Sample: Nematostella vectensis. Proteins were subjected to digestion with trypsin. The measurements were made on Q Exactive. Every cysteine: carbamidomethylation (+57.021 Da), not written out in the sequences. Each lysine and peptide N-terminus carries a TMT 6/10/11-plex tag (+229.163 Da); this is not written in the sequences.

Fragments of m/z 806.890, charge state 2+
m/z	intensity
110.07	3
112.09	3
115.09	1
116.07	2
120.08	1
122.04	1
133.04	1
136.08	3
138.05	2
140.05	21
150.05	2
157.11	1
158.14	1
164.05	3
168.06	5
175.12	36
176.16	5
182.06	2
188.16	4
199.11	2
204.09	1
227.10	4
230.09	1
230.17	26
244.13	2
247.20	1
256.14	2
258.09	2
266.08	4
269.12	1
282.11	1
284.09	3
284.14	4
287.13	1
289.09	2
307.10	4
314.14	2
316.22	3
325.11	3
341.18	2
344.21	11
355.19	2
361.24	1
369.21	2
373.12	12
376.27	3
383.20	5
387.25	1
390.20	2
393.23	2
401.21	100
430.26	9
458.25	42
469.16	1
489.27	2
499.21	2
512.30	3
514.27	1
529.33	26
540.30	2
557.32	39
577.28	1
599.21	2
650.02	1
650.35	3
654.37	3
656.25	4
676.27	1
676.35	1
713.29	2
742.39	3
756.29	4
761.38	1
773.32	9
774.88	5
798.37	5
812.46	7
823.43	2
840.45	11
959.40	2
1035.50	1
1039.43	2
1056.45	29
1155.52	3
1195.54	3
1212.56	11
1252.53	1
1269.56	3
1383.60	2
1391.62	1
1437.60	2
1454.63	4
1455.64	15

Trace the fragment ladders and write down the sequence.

Precursor m/z 806.890, charge 2+, neutral mass 1611.765 Da.

Series: y; read from: C-terminus; start: water plus a proton (19.018):
y1 175.12: +156.10 = R
y3 401.21: +226.09 = possibly E + P
y5 676.27: +275.06 = possibly C(+57.02) + D
y6 773.32: +97.05 = P
y7 959.40: +186.08 = W
y8 1056.45: +97.05 = P
y9 1155.52: +99.07 = V
y10 1269.56: +114.04 = N
What remains between the final y ion and the whole peptide (MH+)? 343.21 = N with the terminal +229.16

b fragments, read from the N-terminus, starting with one proton (1.007):
b1 344.21: +343.20 = N with the terminal +229.16
b2 458.25: +114.04 = N
b3 557.32: +99.07 = V
b4 654.37: +97.05 = P
b5 840.45: +186.08 = W
b? 1212.56: +372.11 = residues not identified by this step
From the last b ion to the whole peptide (MH+ - H2O): 382.20 = residues not identified by this step

The steps fix NNVPWP<gap 275.06><gap 226.09>R, where a mass stands for residues that they leave open.

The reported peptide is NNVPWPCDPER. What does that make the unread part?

275.06: C(+57.02)D, 275.058 by calculation
226.09: PE, 226.095 by calculation
Whole peptide: calculated 1611.767 Da, measured 1611.765.

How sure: 0.99
Peak identities: imm. R-NH3 at 112.09, imm. C(cam) at 133.04, y1-H2O+ at 157.11, y1+ at 175.12, internal-PE-CO at 199.11, internal-PE at 227.10, internal-PC-CO at 230.09, tag ion at 230.17, internal-PW-CO at 256.14, internal-PC at 258.09, internal-PW at 284.14, y2-NH3+ at 287.13, a1+ at 316.22, b1+ at 344.21, internal-PCD at 373.12, y3-H2O+ at 383.20, y3+ at 401.21, a2+ at 430.26, b2+ at 458.25, y4-NH3+ at 499.21, a3+ at 529.33, b3-NH3+ at 540.30, b3+ at 557.32, internal-PCDPE at 599.21, b4+ at 654.37, internal-PWPCD at 656.25, y5+ at 676.27, y6-NH3+ at 756.29, y6+ at 773.32, parent-NH3++ at 798.37, a5+ at 812.46, b5-NH3+ at 823.43, b5+ at 840.45, y7+ at 959.40, y8-NH3+ at 1039.43, y8+ at 1056.45, y9+ at 1155.52, b8-NH3+ at 1195.54, b8+ at 1212.56, y10-NH3+ at 1252.53, y10+ at 1269.56